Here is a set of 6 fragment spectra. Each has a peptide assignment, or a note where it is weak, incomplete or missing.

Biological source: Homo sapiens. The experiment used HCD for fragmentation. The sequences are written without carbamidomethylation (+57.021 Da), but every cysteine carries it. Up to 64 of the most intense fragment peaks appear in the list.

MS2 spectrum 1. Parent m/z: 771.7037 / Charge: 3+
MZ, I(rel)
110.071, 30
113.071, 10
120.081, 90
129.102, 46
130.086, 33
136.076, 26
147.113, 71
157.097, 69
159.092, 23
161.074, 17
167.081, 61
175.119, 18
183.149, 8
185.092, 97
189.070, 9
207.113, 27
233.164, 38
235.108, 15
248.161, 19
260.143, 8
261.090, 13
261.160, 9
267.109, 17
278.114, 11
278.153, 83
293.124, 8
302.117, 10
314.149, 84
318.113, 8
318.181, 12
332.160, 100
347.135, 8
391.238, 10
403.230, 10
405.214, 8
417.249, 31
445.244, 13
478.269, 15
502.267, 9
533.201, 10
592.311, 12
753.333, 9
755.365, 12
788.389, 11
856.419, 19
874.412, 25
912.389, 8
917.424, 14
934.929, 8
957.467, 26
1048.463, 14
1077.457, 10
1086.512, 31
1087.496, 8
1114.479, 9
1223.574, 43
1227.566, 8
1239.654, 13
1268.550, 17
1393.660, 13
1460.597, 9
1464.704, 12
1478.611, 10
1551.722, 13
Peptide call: PSFIGMESAGIHETTYNSIMK (99%)
Mass error: +3.3 ppm
Bond coverage: 17 of 20
Observed mass: 2312.089 Da
Assignments:
m/z 147.113: y1 +K
m/z 278.153: y2 +M
m/z 391.238: y3 +I
m/z 478.269: y4 +S
m/z 592.311: y5 +N
m/z 755.365: y6 +Y
m/z 856.419: y7 +T
m/z 957.467: y8 +T
m/z 1086.512: y9 +E
m/z 1223.574: y10 +H
m/z 1393.660: y12 +GI
m/z 1464.704: y13 +A
m/z 1551.722: y14 +S
m/z 934.929: y17^2 +GME
m/z 185.092: b2 +PS
m/z 332.160: b3 +F
m/z 445.244: b4 +I
m/z 502.267: b5 +G
m/z 1227.566: b12
m/z 129.102: y1-18
m/z 130.086: y1-17
m/z 260.143: y2-18
m/z 167.081: b2-18
m/z 314.149: b3-18
m/z 157.097: a2
m/z 417.249: a4
m/z 161.074: int GM-28
m/z 189.070: int GM
m/z 207.113: int SF-28
m/z 233.164: int FI-28
m/z 235.108: int SF
m/z 261.090: int ME
m/z 261.160: int FI
m/z 267.109: int HE
m/z 278.114: int YN
m/z 318.113: int GME
m/z 318.181: int FIG
m/z 405.214: int SFIG
m/z 110.071: Imm-H
m/z 120.081: Imm-F
m/z 136.076: Imm-Y

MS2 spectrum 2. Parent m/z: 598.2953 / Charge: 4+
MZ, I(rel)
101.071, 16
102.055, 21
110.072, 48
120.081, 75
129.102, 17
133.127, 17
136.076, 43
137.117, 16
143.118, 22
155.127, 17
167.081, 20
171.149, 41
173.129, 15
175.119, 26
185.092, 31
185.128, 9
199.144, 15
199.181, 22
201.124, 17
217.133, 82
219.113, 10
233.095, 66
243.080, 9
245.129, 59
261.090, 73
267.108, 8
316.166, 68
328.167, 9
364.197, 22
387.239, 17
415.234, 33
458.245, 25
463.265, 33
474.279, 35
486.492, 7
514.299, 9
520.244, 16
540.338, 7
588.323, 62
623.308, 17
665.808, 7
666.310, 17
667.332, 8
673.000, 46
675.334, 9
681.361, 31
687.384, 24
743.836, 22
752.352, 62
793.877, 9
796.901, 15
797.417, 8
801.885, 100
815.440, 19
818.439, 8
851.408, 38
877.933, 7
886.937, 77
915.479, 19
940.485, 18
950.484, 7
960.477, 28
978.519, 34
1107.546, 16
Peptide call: EMIPFAVVGSDHEYQVN[Deamidated]GKRI (80%) or EMIPFAVVGSDHEYQ[Deamidated]VNGKRI (10%)
Species: Homo sapiens
Observed mass: 2389.152 Da
Assignments under the best match:
m/z 978.519: y8
m/z 752.352: y13^2
m/z 801.885: y14^2 +V
m/z 886.937: y16^2 +AV
m/z 960.477: y17^2 +F
m/z 673.000: y18^3 +P
m/z 261.090: b2 +EM
m/z 743.836: y13-17^2
m/z 877.933: y16-18^2
m/z 102.055: a1
m/z 233.095: a2
m/z 514.299: int PFAVV
m/z 110.072: Imm-H
m/z 120.081: Imm-F
m/z 136.076: Imm-Y

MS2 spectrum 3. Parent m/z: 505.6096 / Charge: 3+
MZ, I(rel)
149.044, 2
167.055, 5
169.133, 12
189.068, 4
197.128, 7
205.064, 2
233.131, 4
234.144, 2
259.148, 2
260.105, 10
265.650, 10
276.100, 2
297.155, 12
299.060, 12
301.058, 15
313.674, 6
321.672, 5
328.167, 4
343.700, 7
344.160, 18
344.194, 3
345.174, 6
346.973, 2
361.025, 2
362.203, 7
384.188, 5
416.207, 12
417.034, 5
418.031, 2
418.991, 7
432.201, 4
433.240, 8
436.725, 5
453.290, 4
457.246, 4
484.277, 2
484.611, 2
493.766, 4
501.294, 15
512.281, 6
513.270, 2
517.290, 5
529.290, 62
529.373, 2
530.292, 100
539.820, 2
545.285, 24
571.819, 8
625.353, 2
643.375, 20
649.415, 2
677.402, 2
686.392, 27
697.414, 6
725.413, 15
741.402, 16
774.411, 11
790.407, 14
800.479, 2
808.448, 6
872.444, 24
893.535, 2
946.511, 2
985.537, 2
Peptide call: RMGAIPVM[Oxidation]IPAQSK (95%)
Mass error: -2.6 ppm
Bond coverage: 10 of 13
Species: Homo sapiens
Observed mass: 1513.807 Da
Assignments:
m/z 234.144: y2 +SK
m/z 362.203: y3 +Q
m/z 433.240: y4 +A
m/z 530.292: y5 +P
m/z 265.650: y5^2
m/z 643.375: y6 +I
m/z 790.407: y7 +M[Oxidation]
m/z 493.766: y9^2 +PV
m/z 345.174: b3 +RMG
m/z 416.207: b4 +A
m/z 529.290: b5 +I
m/z 313.674: b6^2 +P
m/z 725.413: b7 +V
m/z 872.444: b8 +M[Oxidation]
m/z 436.725: b8^2
m/z 985.537: b9 +I
m/z 344.194: y3-18
m/z 512.281: y5-18
m/z 513.270: y5-17
m/z 808.448: b8-64
m/z 501.294: a5
m/z 697.414: a7
m/z 484.277: precursor-64^3
m/z 169.133: int PV-28
m/z 189.068: int MG
m/z 197.128: int PV
m/z 260.105: int MGA
m/z 297.155: int PAQ
m/z 344.160: int PVM[Oxidation]
m/z 384.188: int PAQS
m/z 457.246: int IPVM[Oxidation]
m/z 484.611: precursor-64^3 13C

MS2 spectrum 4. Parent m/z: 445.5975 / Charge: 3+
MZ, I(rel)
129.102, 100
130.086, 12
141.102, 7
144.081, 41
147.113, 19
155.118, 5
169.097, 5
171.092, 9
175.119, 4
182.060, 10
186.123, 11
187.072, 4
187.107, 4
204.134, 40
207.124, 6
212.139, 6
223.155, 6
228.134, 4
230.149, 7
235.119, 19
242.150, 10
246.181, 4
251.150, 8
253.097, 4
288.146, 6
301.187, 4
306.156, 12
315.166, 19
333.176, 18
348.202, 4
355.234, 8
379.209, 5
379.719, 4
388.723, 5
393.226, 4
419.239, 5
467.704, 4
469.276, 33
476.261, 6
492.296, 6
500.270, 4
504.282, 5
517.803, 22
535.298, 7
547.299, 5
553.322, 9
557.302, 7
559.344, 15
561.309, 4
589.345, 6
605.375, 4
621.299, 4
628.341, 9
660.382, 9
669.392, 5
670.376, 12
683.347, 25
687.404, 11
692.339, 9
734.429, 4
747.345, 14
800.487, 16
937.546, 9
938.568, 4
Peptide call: TKAPHLQLIEGK (99%)
Mass error: -0.8 ppm
Bond coverage: 9 of 11
Species: Homo sapiens
Observed mass: 1333.771 Da
Assignments:
m/z 147.113: y1 +K
m/z 204.134: y2 +G
m/z 333.176: y3 +E
m/z 559.344: y5 +LI
m/z 687.404: y6 +Q
m/z 800.487: y7 +L
m/z 937.546: y8 +H
m/z 469.276: y8^2
m/z 517.803: y9^2 +P
m/z 553.322: y10^2 +A
m/z 230.149: b2 +TK
m/z 301.187: b3 +A
m/z 535.298: b5 +PH
m/z 388.723: b7^2 +LQ
m/z 129.102: y1-18
m/z 130.086: y1-17
m/z 186.123: y2-18
m/z 187.107: y2-17
m/z 315.166: y3-18
m/z 669.392: y6-18
m/z 670.376: y6-17
m/z 212.139: b2-18
m/z 379.719: b7-18^2
m/z 306.156: int APH
m/z 348.202: int PHL
m/z 355.234: int LQL
m/z 379.209: int HLQ
m/z 419.239: int APHL
m/z 476.261: int PHLQ
m/z 492.296: int HLQL
m/z 589.345: int PHLQL

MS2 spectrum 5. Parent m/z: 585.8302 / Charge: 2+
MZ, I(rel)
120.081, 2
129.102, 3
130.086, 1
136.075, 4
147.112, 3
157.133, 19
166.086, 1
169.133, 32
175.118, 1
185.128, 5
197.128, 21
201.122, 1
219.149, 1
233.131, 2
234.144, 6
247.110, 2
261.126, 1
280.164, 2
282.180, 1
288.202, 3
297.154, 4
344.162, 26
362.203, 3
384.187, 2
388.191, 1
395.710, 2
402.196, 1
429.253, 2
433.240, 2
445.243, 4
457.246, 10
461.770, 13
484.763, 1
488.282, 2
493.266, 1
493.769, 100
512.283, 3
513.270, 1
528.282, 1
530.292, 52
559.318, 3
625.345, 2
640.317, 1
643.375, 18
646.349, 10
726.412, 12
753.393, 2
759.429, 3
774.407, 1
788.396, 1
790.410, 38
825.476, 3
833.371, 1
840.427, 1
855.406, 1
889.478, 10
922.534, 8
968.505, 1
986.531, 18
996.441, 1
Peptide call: AIPVM[Oxidation]IPAQSK (99%)
Mass error: -1.7 ppm
Bond coverage: 9 of 10
Species: Homo sapiens
Observed mass: 1169.646 Da
Assignments:
m/z 147.112: y1 +K
m/z 234.144: y2 +S
m/z 362.203: y3 +Q
m/z 433.240: y4 +A
m/z 530.292: y5 +P
m/z 643.375: y6 +I
m/z 790.410: y7 +M[Oxidation]
m/z 395.710: y7^2
m/z 889.478: y8 +V
m/z 445.243: y8^2
m/z 986.531: y9 +P
m/z 493.769: y9^2
m/z 185.128: b2 +AI
m/z 282.180: b3 +P
m/z 528.282: b5 +VM[Oxidation]
m/z 129.102: y1-18
m/z 130.086: y1-17
m/z 512.283: y5-18
m/z 513.270: y5-17
m/z 726.412: y7-64
m/z 825.476: y8-64
m/z 922.534: y9-64
m/z 461.770: y9-64^2
m/z 484.763: y9-18^2
m/z 157.133: a2
m/z 169.133: int PV-28
m/z 197.128: int PV
m/z 233.131: int M[Oxidation]I-28
m/z 247.110: int VM[Oxidation]
m/z 261.126: int M[Oxidation]I
m/z 297.154: int PAQ
m/z 344.162: int PVM[Oxidation]
m/z 384.187: int PAQS
m/z 457.246: int IPVM[Oxidation]

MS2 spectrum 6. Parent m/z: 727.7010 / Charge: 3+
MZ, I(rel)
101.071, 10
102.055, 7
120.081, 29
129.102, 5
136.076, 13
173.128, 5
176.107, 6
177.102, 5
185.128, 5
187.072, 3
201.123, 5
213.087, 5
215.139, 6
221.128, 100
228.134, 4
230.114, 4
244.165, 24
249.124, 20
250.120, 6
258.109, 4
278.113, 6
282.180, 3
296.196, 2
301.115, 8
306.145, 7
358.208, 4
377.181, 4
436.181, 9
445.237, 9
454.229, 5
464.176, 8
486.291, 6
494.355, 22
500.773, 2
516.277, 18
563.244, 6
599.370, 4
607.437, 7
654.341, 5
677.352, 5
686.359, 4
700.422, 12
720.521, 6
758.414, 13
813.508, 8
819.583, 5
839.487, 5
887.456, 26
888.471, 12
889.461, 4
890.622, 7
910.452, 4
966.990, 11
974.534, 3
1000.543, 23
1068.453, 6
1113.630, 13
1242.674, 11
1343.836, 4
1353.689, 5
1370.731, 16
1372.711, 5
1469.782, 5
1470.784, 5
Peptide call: TFGENYVQELLEKASN[Deamidated]PKI (90%)
Mass error: -8.7 ppm
Bond coverage: 7 of 18
Species: Homo sapiens
Observed mass: 2180.081 Da
Assignments:
m/z 1000.543: y9
m/z 500.773: y9^2
m/z 1113.630: y10 +L
m/z 1242.674: y11 +E
m/z 1370.731: y12 +Q
m/z 1469.782: y13 +V
m/z 966.990: y17^2
m/z 249.124: b2 +TF
m/z 306.145: b3 +G
m/z 1068.453: b9
m/z 1353.689: y12-17
m/z 677.352: y12-17^2
m/z 221.128: a2
m/z 377.181: int NYV
m/z 464.176: int GENY
m/z 101.071: Imm-Q
m/z 102.055: Imm-E
m/z 120.081: Imm-F
m/z 136.076: Imm-Y
m/z 1470.784: y13 13C